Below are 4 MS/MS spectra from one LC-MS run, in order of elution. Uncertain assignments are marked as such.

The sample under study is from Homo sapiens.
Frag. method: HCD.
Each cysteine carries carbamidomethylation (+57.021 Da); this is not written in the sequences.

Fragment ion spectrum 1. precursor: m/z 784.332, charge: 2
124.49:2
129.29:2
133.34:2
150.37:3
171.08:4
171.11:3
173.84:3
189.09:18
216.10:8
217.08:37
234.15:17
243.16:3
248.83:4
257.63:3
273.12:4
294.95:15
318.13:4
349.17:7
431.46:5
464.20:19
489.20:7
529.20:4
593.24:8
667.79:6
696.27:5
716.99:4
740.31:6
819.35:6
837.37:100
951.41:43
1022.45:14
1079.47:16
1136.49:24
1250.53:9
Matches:
1) SETNGGANPFEDDSK | confident
Modified residues: none
Molecular formula: C63H94N18O29
Protein: Protein kinase C and casein kinase substrate in neurons protein 1 (PACSIN1, Q9BY11)
Peak assignments:
189.09 a2
216.10 int TN
217.08 b2
234.15 y2
273.12 int TNG
318.13 b3
349.17 y3
464.20 y4
489.20 b5
529.20 b6-NH3
593.24 y5
667.79 y13-NH3^2+
740.31 y6
819.35 y7-H2O
837.37 y7
951.41 y8
1022.45 y9
1079.47 y10
1136.49 y11
1250.53 y12

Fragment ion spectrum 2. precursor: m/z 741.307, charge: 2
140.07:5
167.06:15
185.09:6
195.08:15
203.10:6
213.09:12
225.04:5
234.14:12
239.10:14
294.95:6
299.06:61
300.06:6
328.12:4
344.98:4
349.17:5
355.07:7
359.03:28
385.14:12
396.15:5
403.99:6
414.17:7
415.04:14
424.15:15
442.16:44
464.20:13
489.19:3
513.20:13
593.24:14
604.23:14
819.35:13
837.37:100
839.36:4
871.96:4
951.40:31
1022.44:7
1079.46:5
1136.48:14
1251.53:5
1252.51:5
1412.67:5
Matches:
1) ETN[Deamidated]GGANPFEDDSK | confident
Modified residues: deamidation on N3
Molecular formula: C60H88N16O28
Protein: Protein kinase C and casein kinase substrate in neurons protein 1 (PACSIN1, Q9BY11)
Peak assignments:
203.10 a2
213.09 b2-H2O
234.14 y2
328.12 b3-H2O
349.17 y3
385.14 b4-H2O
442.16 b5-H2O
464.20 y4
489.19 int PFED
513.20 b6-H2O
593.24 y5
604.23 int PFEDD
819.35 y7-H2O
837.37 y7
951.40 y8
1022.44 y9
1079.46 y10
1136.48 y11

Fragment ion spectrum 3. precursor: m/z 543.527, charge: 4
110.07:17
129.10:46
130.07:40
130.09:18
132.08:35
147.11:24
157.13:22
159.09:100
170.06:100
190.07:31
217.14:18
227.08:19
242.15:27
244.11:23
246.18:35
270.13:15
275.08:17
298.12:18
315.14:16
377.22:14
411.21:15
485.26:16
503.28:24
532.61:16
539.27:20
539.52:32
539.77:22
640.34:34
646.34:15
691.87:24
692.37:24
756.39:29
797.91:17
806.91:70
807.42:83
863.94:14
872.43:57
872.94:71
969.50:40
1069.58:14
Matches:
1) WGAIMTEADKVSELHQEVK | confident
Modified residues: none
Molecular formula: C95H151N25O31S
Protein: Protein kinase C and casein kinase substrate in neurons protein 1 (PACSIN1, Q9BY11)
Peak assignments:
110.07 immonium H
129.10 y1-H2O
130.09 y1-NH3
147.11 y1
159.09 immonium W
242.15 int GAI
244.11 b2
246.18 y2
315.14 b3
377.22 y6^2+
485.26 y8^2+
503.28 y4
539.27 precursor-NH3^4+
539.52 precursor-NH3^4+ isotope
539.77 precursor-NH3^4+ 2nd isotope
640.34 y5
691.87 y12^2+
692.37 y12^2+ isotope
756.39 y13^2+
797.91 y14-H2O^2+
806.91 y14^2+
807.42 y14^2+ isotope
872.43 y15^2+
872.94 y15^2+ isotope
969.50 y8

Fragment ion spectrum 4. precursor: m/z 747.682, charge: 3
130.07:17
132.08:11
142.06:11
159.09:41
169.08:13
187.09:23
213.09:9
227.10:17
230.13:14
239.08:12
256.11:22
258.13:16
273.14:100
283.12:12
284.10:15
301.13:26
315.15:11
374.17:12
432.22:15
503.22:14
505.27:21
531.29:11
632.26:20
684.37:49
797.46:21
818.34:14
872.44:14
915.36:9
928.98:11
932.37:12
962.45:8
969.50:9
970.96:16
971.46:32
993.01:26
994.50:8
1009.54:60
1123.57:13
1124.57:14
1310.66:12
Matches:
1) NWPQFEEWN[Deamidated]PDLPHTTTK | tentative
2) NWPQ[Deamidated]FEEWNPDLPHTTTK | tentative
The peaks do not settle the modification site.
Protein: Protein kinase C and casein kinase substrate in neurons protein 1 (PACSIN1, Q9BY11)
Peak assignments, taking the likeliest candidate:
159.09 immonium W
213.09 int N[Deamidated]P
273.14 a2
283.12 b2-H2O
284.10 b2-NH3
301.13 b2
505.27 y9^2+
684.37 y6
797.46 y7
962.45 y16-NH3^2+
970.96 y16^2+
971.46 y16^2+ isotope
1009.54 y9
1124.57 y10
1310.66 y11